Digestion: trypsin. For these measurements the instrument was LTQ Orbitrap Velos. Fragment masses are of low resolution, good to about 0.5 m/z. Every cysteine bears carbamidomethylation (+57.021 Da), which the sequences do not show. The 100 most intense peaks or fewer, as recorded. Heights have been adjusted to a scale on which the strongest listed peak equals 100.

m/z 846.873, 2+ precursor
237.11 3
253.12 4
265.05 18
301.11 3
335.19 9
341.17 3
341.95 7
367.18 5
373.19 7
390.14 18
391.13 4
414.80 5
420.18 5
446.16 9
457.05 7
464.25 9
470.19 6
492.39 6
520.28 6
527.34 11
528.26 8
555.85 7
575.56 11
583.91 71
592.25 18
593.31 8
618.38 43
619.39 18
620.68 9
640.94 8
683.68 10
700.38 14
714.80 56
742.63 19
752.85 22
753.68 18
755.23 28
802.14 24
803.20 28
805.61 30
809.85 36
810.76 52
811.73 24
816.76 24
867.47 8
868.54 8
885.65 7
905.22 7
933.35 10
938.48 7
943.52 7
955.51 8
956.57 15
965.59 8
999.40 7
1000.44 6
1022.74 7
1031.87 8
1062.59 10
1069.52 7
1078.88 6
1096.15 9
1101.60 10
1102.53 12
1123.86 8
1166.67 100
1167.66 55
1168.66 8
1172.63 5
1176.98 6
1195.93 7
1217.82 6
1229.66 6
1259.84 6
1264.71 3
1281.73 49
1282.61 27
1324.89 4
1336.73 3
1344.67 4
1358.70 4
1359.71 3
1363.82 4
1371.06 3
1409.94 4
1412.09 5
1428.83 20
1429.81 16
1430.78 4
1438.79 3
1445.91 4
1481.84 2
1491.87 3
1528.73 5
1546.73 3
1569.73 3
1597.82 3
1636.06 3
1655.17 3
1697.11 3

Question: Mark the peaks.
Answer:
mz,ion
237.11,a2+
265.05,b2+
335.19,y3+
446.16,y4-H2O+
464.25,y4+
527.34,b4+
583.91,y10++
592.25,y5+
593.31,y5+ isotope
714.80,y12++
755.23,y6+
867.47,b7+
955.51,y8+
1069.52,y9+
1101.60,b9+
1166.67,y10+
1167.66,y10+ isotope
1229.66,b10+
1264.71,y11-NH3+
1281.73,y11+
1282.61,y11+ isotope
1358.70,b11+
1359.71,b11+ isotope
1428.83,y12+
1429.81,y12+ isotope
1528.73,b13-H2O+
1546.73,b13+

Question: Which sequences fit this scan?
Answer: TYFDPNEAYQESTK [99%]